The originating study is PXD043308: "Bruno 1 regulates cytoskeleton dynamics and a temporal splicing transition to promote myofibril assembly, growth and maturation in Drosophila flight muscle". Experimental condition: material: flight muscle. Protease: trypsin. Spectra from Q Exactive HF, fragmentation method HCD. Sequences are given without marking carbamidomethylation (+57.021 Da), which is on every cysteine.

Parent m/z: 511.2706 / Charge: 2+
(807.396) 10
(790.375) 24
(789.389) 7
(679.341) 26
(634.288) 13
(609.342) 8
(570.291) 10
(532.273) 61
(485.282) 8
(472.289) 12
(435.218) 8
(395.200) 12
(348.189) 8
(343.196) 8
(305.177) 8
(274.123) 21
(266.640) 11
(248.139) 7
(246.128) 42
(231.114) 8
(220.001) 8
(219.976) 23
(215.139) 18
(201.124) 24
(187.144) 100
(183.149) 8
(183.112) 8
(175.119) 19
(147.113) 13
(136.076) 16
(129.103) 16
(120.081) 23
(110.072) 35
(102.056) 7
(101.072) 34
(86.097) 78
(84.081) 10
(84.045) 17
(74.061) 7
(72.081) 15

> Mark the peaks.
147.113 -> y1 | 348.189 -> y4 | 435.218 -> y5 | 532.273 -> y6 | 266.640 -> y6^2 | 679.341 -> y7 | 807.396 -> y8 | 215.139 -> b2 | 343.196 -> b3 | 129.103 -> y1-H2O | 789.389 -> y8-H2O | 790.375 -> y8-NH3 | 395.200 -> y8-H2O^2 | 570.291 -> b5-NH3 | 74.061 -> a1 | 187.144 -> a2 | 84.045 -> immonium Q-NH3 | 84.081 -> immonium K-NH3 | 86.097 -> immonium L/I | 101.072 -> immonium Q | 120.081 -> immonium F

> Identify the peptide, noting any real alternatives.
TLQFPSGGSK (99%)

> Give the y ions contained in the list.
y1, y4, y5, y6, y7 and y8.

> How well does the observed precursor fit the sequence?
The error is +2.6 ppm, given a calculated m/z of 511.2693.